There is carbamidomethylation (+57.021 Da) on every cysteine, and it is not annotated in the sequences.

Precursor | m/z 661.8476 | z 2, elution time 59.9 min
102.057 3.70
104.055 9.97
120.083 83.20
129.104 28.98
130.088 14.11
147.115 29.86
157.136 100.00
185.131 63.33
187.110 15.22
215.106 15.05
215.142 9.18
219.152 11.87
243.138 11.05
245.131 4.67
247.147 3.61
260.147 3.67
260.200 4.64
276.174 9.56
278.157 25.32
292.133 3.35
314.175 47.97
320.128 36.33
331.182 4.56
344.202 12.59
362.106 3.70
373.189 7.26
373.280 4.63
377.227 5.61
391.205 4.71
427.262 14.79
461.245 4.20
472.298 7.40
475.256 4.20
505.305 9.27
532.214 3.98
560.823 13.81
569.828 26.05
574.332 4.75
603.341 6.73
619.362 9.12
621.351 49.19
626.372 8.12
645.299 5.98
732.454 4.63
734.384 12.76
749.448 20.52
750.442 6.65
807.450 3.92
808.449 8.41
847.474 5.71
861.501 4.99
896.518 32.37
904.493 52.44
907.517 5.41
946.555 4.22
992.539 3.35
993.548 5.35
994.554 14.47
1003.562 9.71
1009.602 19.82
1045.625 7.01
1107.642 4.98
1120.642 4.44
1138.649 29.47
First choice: GDFVGIDMDLLK
Assignment confidence: firm, 99%
Elemental formula: C59H95N13O19S
Calculated monoisotopic mass: 1321.6588 Da
Mass error: +16.5 ppm
Explained intensity: 30%
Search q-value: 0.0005
Observed mass: 1321.681 Da
Peak labels:
120.083,imm. F
904.493,y8+
320.128,b3+
147.115,y1+
129.104,y1-H2O+
130.088,y1-NH3+
734.384,y6+
104.055,imm. M
1003.562,y9+
619.362,y5+
847.474,y7+
260.200,y2+
362.106,int. DMD
292.133,a3+

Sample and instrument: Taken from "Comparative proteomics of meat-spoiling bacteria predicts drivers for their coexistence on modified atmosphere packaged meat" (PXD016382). Conditions of this sample: material: bacterial cells; medium: meat simulation medium; time: exponential growth phase. Proteins were proteolysed with trypsin. Instrument: Q Exactive HF-X (fragmentation by HCD).